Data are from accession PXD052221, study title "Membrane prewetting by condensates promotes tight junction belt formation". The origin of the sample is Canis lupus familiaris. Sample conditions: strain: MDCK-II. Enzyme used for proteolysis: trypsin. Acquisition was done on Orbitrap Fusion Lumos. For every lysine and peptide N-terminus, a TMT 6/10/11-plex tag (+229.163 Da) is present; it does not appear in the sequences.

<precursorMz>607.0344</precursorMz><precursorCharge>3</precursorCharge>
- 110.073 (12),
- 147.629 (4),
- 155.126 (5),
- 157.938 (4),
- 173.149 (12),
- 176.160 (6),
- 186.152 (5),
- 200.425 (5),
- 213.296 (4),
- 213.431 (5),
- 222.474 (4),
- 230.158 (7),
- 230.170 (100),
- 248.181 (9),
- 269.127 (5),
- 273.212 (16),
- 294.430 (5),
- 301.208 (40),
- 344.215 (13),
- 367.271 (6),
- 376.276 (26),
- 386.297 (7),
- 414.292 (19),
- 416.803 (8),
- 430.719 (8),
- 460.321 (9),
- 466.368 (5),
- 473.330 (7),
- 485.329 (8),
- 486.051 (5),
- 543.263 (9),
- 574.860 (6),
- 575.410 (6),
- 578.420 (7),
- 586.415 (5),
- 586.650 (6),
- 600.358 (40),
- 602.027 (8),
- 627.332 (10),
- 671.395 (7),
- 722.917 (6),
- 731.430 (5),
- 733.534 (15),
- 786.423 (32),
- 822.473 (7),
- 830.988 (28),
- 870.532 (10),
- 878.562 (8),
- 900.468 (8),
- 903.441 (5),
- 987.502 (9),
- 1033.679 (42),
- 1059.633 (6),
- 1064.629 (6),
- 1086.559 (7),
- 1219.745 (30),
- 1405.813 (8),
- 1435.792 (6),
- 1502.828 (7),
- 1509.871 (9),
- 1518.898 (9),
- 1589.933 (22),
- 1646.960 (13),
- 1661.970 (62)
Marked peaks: 230.170 cleaved tag, 273.212 a1, 301.208 b1, 367.271 y2^2+, 376.276 y1, 386.297 a2, 414.292 b2, 416.803 y3^2+, 460.321 y4^2+, 485.329 b3, 574.860 y6^2+, 600.358 b4, 671.395 b5, 733.534 y2, 786.423 b6, 900.468 b7, 987.502 b8, 1033.679 y5, 1086.559 b9, 1219.745 y7, 1405.813 y9, 1518.898 y10
Peptide candidates:
1) ALADADNSVKK	high, 99%
Molecular formula: C71[13C]12H142N17[15N]3O24
Share of listed intensity explained: 54%
Measured neutral mass: 1818.081 Da
Order not fixed by the main ion series: none